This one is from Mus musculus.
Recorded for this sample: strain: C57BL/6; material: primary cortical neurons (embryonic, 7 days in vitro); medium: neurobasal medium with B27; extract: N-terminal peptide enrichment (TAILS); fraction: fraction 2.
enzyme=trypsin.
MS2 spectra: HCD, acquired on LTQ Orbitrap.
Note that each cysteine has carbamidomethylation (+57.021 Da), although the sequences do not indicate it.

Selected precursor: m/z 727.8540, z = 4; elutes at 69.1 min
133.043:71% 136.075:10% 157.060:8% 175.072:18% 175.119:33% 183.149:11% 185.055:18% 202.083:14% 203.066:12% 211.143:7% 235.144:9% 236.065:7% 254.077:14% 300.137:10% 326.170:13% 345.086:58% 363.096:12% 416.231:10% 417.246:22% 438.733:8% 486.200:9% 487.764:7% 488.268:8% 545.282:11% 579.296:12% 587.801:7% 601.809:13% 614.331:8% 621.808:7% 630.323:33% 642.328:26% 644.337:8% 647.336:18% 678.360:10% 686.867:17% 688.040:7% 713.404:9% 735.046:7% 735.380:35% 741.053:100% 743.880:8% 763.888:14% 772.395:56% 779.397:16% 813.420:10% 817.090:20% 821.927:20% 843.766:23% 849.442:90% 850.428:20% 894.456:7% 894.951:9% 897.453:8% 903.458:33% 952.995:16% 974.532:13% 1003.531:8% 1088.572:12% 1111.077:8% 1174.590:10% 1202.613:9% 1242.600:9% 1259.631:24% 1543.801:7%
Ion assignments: 175.119 (y1), 417.246 (y3), 647.336 (y5), 974.532 (y8), 487.764 (y8^2), 1088.572 (y9), 1202.613 (y10), 601.809 (y10^2), 1259.631 (y11), 630.323 (y11^2), 686.867 (y12^2), 743.880 (y13^2), 1543.801 (y14), 772.395 (y14^2), 821.927 (y15^2), 903.458 (y16^2), 952.995 (y17^2), 1111.077 (y19^2), 741.053 (y19^3), 779.397 (y20^3), 817.090 (y21^3), 849.442 (y22^3), 203.066 (b2), 363.096 (b3), 1242.600 (y11-NH3), 621.808 (y11-NH3^2), 678.360 (y12-NH3^2), 735.380 (y13-NH3^2), 763.888 (y14-NH3^2), 813.420 (y15-NH3^2), 894.456 (y16-H2O^2), 894.951 (y16-NH3^2), 185.055 (b2-H2O), 345.086 (b3-H2O), 175.072 (a2), 183.149 (PL-CO internal), 211.143 (PL internal), 326.170 (PLD internal), 416.231 (CK[Dimethyl]V internal), 486.200 (CPLD internal), 579.296 (CK[Dimethyl]VY internal), 642.328 (PLDCK[Dimethyl] internal), 133.043 (immonium C(cam)), 136.075 (immonium Y), 488.268 (y8^2 iso1)
Putative IDs: {"DSCPLDCK[Dimethyl]VYVGNLGNNGNK[Dimethyl]TELER": "90%"}
Modifications: dimethylation on K8 and dimethylation on K20
Calculated mass: 2907.3855 Da
Cleavages seen: 18 of 24
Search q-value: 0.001
Source protein: Serine/arginine-rich splicing factor 3 (Srsf3, P84104)
Organism: Mus musculus
Precursor neutral mass: 2907.387 Da